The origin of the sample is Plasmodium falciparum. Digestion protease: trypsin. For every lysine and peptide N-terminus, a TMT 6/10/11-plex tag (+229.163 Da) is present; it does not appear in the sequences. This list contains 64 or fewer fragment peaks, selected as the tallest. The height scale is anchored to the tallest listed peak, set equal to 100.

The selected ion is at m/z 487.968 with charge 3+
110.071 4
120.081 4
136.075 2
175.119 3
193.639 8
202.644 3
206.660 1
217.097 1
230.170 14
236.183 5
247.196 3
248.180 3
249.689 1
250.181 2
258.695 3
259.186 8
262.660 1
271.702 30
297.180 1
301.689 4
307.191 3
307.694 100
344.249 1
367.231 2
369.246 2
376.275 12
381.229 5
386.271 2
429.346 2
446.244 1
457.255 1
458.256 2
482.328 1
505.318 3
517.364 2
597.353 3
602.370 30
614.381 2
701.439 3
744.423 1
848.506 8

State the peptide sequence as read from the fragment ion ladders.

With m/z 487.968 and charge 3+, the precursor has a neutral mass of 1460.882 Da.

The y ions, taken from the C-terminus, build up from water plus a proton (19.018):
y1 376.275: +357.257 = K(+229.16)
y2 505.318: +129.043 = E
y3 602.370: +97.052 = P
y4 701.439: +99.069 = V
y5 848.506: +147.067 = F
Beyond the last y ion, up to the whole peptide (MH+): 613.38 = a gap of unknown composition

b ladder, read from the N-terminal end, beginning with a proton (1.007):
b1 386.271: +385.264 = R with the terminal +229.16
b3 614.381: +228.110 = possibly D + L/I, or E + V, or M + P (order not shown)

Partial sequence: R<gap 228.110>FVPEK.

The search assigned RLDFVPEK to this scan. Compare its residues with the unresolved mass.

Gap 228.110 -> LD (228.111)
Whole peptide: calculated 1460.876 Da, measured 1460.882.

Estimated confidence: 99%
Annotation:
376.275,y1
505.318,y2
602.370,y3
301.689,y3^2+
701.439,y4
848.506,y5
386.271,b1
193.639,b1^2+
250.181,b2^2+
614.381,b3
307.694,b3^2+
381.229,b4^2+
482.328,b2-NH3
597.353,b3-NH3
744.423,b4-NH3
120.081,F immonium
230.170,tag ion